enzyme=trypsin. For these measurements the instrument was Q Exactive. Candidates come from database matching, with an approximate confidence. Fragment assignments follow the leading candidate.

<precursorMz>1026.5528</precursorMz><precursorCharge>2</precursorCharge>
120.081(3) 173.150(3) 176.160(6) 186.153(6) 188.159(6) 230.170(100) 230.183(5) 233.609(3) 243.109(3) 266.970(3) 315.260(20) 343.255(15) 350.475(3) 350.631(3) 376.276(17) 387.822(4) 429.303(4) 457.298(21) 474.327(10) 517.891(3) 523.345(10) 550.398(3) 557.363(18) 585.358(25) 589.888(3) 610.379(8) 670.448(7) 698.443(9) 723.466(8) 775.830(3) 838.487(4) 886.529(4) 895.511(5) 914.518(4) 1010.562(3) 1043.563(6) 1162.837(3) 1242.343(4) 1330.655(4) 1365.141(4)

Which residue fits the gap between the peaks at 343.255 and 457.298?
The gap comes to 114.043. The residue that fits is asparagine (N), residue mass 114.043.

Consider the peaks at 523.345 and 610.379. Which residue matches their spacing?
The step is 87.034; serine (S) has residue mass 87.032 and matches it.

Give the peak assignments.
y1 +K[TMT6plex] at 376.276, y2 +F at 523.345, y3 +S at 610.379, y4 +L at 723.466, y5 +D at 838.487, y6 +G at 895.511, b1 +[TMT6plex]-I at 343.255, b2 +N at 457.298, b3 +Q at 585.358, b4 +L at 698.443, b6 +SE at 914.518, b7 +E at 1043.563, a1 at 315.260, a2 at 429.303, a3 at 557.363, a4 at 670.448, internal NQ at 243.109, F immonium at 120.081, tag ion at 230.170

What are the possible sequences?
* [TMT6plex]-INQLSEENGDLSFK[TMT6plex] [99%]

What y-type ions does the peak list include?
y1, y2, y3, y4, y5 and y6.

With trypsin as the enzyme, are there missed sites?
None were missed.